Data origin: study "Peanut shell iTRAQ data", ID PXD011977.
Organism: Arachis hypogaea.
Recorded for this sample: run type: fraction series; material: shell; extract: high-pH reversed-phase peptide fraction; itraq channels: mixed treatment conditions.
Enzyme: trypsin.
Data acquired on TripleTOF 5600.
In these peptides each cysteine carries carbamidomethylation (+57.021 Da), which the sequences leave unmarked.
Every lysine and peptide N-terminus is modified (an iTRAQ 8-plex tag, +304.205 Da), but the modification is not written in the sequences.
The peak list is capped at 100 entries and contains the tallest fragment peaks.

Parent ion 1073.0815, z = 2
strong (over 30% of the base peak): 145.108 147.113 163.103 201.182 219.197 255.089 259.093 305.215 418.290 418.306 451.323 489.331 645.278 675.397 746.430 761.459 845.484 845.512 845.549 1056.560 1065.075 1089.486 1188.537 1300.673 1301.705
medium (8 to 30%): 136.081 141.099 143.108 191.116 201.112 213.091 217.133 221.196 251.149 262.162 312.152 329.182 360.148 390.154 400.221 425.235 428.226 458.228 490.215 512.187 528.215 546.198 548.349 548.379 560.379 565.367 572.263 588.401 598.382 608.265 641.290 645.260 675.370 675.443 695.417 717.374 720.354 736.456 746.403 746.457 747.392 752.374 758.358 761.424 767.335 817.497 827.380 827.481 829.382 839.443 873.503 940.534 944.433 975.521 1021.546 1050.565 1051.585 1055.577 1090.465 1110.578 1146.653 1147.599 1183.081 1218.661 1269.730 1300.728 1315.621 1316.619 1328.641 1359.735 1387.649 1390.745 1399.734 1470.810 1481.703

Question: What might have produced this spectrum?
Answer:
- IAADAVPDLVDYFK 90%

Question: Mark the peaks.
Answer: b1 = 418.290, y1 = 451.323, b2 = 489.331, b3 = 560.379, y2 = 598.382, b4 = 675.397, b5 = 746.430, y3 = 761.459, b6-H2O = 827.481, b6 = 845.512, b10 = 1269.730, y8 = 1300.728, y10 = 1470.810

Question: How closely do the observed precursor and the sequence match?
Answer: The m/z calculates to 1073.1062, so the error is -23.0 ppm.